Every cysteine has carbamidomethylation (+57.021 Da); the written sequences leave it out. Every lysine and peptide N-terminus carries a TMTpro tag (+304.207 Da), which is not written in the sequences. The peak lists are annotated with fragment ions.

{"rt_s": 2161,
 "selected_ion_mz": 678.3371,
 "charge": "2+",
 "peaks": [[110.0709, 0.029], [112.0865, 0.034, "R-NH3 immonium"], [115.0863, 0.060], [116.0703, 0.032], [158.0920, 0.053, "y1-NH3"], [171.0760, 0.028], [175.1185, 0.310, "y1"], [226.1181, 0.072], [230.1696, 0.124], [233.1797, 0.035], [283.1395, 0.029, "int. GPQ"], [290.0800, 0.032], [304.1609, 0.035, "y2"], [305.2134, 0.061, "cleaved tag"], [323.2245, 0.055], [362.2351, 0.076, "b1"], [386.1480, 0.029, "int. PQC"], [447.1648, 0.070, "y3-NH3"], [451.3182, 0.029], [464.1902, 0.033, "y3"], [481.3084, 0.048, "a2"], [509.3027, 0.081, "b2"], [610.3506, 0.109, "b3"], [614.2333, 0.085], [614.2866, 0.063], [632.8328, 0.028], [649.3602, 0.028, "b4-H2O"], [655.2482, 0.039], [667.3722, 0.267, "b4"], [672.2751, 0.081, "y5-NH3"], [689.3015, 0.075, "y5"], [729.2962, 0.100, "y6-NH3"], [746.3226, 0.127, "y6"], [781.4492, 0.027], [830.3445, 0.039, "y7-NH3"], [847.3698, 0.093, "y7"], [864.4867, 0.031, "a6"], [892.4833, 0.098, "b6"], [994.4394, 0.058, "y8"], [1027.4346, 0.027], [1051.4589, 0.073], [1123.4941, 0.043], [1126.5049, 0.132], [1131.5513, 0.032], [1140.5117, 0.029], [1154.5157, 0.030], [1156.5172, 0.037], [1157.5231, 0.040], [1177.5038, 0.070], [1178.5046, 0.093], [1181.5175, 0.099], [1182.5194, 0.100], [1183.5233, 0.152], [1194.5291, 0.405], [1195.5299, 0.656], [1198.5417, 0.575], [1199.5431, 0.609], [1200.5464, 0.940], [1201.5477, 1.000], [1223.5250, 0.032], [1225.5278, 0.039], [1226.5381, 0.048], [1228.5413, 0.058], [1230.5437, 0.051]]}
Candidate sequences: {"GFTGPQCER": "99%"}
Elemental formula: C51[13C]7H91N15[15N]2O18S; Monoisotopic mass: 1354.6624 Da; Precursor mass error: -2.0 ppm; Explained intensity: 24%; Precursor neutral mass: 1354.660 Da; Stretches of unproven order: P5-Q6

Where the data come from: Sample species: Homo sapiens. Protease for the digest: trypsin. MS instrument: Orbitrap Exploris 480 | fragmentation: HCD.